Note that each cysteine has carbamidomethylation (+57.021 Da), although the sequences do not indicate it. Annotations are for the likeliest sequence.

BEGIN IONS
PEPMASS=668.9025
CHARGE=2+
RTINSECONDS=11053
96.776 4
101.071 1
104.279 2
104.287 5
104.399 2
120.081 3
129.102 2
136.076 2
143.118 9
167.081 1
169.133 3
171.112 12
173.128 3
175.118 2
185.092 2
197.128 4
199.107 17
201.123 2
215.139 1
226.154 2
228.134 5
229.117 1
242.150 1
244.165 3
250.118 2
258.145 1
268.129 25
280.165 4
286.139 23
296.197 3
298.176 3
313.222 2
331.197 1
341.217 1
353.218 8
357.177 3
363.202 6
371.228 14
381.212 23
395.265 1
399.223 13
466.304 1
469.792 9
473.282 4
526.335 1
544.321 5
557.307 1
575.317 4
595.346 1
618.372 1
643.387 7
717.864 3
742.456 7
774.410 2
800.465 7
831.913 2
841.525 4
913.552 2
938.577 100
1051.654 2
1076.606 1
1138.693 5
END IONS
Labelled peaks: 167.081 = int. PS-H2O | 169.133 = int. PV-CO | 171.112 = a2 | 173.128 = int. SI-CO | 175.118 = y1 | 185.092 = int. PS | 197.128 = int. PV | 199.107 = b2 | 201.123 = int. SI | 228.134 = int. VAG | 242.150 = int. GAL | 258.145 = a3 | 268.129 = b3-H2O | 280.165 = int. PSI-H2O | 286.139 = b3 | 296.197 = int. PVV | 298.176 = int. PSI | 371.228 = a4 | 381.212 = b4-H2O | 395.265 = int. PVVV | 399.223 = b4 | 466.304 = int. PVVVA | 469.792 = y10²⁺ | 473.282 = y5 | 526.335 = y11²⁺ | 544.321 = y6 | 595.346 = b6 | 618.372 = y13²⁺ | 643.387 = y7 | 742.456 = y8 | 841.525 = y9 | 938.577 = y10 | 1051.654 = y11 | 1138.693 = y12
Candidate peptides:
* TPSIPVVVAGALGR (prob. 0.99)
Theoretical neutral mass: 1335.7874 Da
Precursor mass error: +2.3 ppm
Bond coverage: 10 of 13
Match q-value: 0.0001
Order not shown by the fragments: G10-G13

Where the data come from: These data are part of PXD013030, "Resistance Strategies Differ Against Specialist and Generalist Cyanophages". Proteolysis was carried out with trypsin. Acquisition details: instrument Q Exactive, fragmentation HCD.